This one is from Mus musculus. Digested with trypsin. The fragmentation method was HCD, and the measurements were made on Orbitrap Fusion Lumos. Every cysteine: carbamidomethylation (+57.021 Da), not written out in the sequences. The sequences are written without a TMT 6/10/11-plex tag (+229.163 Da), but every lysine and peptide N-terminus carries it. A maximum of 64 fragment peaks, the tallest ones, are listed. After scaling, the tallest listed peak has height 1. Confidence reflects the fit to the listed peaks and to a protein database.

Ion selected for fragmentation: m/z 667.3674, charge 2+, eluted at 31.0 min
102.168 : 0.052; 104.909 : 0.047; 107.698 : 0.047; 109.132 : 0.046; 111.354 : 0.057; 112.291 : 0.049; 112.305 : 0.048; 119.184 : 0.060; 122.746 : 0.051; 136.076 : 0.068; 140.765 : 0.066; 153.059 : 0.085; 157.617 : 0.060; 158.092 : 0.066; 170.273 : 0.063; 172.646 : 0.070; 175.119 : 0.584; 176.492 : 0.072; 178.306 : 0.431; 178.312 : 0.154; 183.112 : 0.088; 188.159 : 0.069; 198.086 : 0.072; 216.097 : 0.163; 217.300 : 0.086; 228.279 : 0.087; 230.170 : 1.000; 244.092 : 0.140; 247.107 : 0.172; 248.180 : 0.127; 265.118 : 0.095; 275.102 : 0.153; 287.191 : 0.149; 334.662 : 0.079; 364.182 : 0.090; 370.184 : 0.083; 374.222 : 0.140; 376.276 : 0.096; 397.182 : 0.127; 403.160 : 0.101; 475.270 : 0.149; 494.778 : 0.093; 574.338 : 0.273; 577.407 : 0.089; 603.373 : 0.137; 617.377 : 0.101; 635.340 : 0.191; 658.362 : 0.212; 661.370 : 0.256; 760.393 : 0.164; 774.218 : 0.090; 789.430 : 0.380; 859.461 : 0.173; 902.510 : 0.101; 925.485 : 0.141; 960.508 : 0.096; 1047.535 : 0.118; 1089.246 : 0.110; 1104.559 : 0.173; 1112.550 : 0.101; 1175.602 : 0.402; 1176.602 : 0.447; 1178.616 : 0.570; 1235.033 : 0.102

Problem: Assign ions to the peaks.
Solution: 158.092 = y1-NH3 | 175.119 = y1 | 230.170 = whole tag | 287.191 = b1 | 374.222 = b2 | 475.270 = b3 | 574.338 = b4 | 658.362 = parent-H2O^2 | 661.370 = b5 | 760.393 = y6 | 789.430 = b6 | 859.461 = y7 | 902.510 = b7 | 960.508 = y8 | 1047.535 = y9

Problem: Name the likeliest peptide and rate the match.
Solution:
1. GSTVSQLQER - firm

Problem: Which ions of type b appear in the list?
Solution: b1, b2, b3, b4, b5, b6 and b7.

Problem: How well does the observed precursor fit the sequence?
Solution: Theoretical m/z = 667.3673, thus error = +0.2 ppm.

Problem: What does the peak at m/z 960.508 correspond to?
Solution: The signal at m/z 960.508 corresponds to y8, namely the last 8 residues (TVSQLQER), charge 1+.

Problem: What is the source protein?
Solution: Apolipoprotein A-I (Apoa1, Q00623), residues 77 to 86.